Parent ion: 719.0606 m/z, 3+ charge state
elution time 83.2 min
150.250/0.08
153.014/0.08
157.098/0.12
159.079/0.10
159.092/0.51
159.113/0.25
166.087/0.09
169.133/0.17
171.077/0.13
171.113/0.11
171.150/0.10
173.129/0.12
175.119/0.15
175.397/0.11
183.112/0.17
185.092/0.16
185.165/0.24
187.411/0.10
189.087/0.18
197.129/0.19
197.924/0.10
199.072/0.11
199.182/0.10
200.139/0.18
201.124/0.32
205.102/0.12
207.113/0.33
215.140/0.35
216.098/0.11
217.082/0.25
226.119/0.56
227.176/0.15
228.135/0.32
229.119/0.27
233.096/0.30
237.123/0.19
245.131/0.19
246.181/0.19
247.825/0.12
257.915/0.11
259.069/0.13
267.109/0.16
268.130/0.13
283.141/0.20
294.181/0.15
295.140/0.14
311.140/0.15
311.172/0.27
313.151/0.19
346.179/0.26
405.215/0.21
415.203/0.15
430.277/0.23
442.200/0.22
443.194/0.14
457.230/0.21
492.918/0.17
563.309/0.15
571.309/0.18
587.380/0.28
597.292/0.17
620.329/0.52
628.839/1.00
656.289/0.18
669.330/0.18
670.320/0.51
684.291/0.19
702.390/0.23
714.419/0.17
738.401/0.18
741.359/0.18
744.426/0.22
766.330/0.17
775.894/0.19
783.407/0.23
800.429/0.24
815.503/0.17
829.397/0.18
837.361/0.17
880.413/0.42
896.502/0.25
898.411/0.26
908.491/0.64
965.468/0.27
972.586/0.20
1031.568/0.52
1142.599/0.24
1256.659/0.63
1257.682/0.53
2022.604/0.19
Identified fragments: y2 246.18 | y5 587.38 | y6 702.39 | y7 815.50 | y9 1031.57 | y11 1256.66 | y11 2+ 628.84 | b3 228.14 | b8 800.43 | y10-NH3 1142.60 | y10-H2O 2+ 571.31 | y11-NH3 2+ 620.33 | b7-H2O 669.33 | b7-NH3 670.32 | b8-NH3 783.41 | a3 200.14 | PQS-H2O internal 295.14 | PQS internal 313.15 | LTM internal 346.18 | LDLD internal 457.23
Sequence: GGINLTMLVPQSELDLDLVK [fairly confident]
Mods: none
Elemental formula: C95H163N23O31S
Calculated mass: 2154.1606 Da
Residues whose order the peaks leave open: G1-I3, N4-L8, P10-Q11, S12-E13, L16-L18, V19-K20

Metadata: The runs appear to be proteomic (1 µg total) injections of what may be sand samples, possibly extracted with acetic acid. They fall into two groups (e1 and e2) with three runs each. The digesting enzyme was trypsin. The fragmentation method was HCD.